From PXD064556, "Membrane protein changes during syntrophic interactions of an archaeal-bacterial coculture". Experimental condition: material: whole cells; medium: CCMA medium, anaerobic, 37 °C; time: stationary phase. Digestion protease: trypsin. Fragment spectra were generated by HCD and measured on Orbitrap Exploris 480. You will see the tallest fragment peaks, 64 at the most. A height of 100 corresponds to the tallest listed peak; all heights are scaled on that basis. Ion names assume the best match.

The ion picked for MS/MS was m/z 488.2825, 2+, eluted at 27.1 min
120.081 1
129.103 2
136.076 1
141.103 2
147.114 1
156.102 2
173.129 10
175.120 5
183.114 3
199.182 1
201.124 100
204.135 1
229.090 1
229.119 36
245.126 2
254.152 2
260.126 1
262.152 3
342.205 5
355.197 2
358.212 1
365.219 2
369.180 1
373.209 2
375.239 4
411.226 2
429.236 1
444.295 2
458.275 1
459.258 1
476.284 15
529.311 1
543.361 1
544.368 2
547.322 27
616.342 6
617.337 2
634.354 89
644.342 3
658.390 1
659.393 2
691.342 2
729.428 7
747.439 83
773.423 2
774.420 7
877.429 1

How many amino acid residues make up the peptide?
9 amino acid residues.

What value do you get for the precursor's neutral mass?
It is 974.550 Da, since (m/z − 1.00728) × 2 gives that value.

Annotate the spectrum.
175.120 y1 +R, 262.152 y2 +S, 375.239 y3 +I, 476.284 y4 +T, 547.322 y5 +A, 634.354 y6 +S, 747.439 y7 +L, 229.119 b2 +DI, 342.205 b3 +L, 429.236 b4 +S, 245.126 y2-17, 358.212 y3-17, 458.275 y4-18, 459.258 y4-17, 529.311 y5-18, 616.342 y6-18, 729.428 y7-18, 365.219 y7-18^2, 411.226 b4-18, 201.124 a2, 260.126 internal SAT, 373.209 internal LSAT

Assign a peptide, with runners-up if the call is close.
* DILSATISR (99%)
Looks chimeric with: SLDDVLVGR/2 at m/z 487.27, with 444.295 y4, 543.361 y5, 658.390 y6, 773.423 y7